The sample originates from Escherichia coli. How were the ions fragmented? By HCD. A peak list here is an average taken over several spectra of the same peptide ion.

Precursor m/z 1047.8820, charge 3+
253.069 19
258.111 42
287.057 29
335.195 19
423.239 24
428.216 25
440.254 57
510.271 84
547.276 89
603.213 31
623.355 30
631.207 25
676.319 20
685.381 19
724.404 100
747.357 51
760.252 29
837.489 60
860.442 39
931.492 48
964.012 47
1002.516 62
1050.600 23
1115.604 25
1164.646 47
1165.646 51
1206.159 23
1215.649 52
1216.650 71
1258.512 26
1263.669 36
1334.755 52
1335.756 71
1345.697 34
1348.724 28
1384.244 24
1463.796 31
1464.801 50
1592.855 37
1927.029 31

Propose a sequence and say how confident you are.
SSTVAGLN[+0.9840]GWKIPELNKETLAAIAEPDSTK [0.99]

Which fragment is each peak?
* 258.11 = b3-H2O
* 335.20 = y3
* 428.22 = b5-H2O
* 547.28 = y5
* 676.32 = y6
* 747.36 = y7
* 860.44 = y8
* 964.01 = y18++
* 1002.52 = y10
* 1115.60 = y11
* 1206.16 = y22++
* 1215.65 = b12
* 1216.65 = y12
* 1263.67 = y23++
* 1345.70 = y13
* 1348.72 = y25++
* 1384.24 = y26++
* 1927.03 = y18

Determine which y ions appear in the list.
y3, y5, y6, y7, y8, y10, y11, y12, y13, y18, y22, y23, y25 and y26.

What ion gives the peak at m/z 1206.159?
m/z 1206.159: y22++, the last 22 residues (GWKIPELNKETLAAIAEPDSTK), charge 2+.

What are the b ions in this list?
b12.